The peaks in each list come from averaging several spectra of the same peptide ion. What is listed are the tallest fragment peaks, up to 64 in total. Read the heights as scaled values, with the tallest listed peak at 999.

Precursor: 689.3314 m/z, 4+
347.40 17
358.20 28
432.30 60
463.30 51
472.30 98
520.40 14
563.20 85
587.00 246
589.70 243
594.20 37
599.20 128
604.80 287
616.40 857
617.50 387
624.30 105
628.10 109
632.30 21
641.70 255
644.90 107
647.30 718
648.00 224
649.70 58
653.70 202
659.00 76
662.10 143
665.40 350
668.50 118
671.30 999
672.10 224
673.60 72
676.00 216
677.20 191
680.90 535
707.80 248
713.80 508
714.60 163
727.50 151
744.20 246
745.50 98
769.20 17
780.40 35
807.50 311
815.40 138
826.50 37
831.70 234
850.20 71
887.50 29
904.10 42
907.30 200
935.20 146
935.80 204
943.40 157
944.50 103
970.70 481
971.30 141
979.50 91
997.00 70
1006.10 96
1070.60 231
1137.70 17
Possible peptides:
1) IEENKHDLPM(ox)FENPTGAAQPSGLDK [almost certain, 99%]
Mods: oxidation on M10
Backbone bonds with an ion: 8 of 24
Taxon: Schizosaccharomyces pombe
Residues whose order the peaks leave open: I1-L8, P9-N13, P14-T15, P20-S21, G22-K25
Interpreted peaks:
- y3-NH3, 358.20
- y4, 432.30
- y10²⁺, 472.30
- b15³⁺, 604.80
- y6, 616.40
- y6 13C, 617.50
- b17³⁺, 647.30
- b18³⁺, 671.30
- b19³⁺, 713.80
- y7, 744.20
- b13²⁺, 807.50
- y8, 815.40
- b16²⁺, 935.20
- y10, 943.40
- y10 13C, 944.50
- b17²⁺, 970.70
- b8, 979.50
- b18-H2O²⁺, 997.00
- b18²⁺, 1006.10

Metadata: Sample source (organism): Schizosaccharomyces pombe. Ions fragmented via CID. Low-resolution MS/MS; allow 0.5 m/z on fragment masses.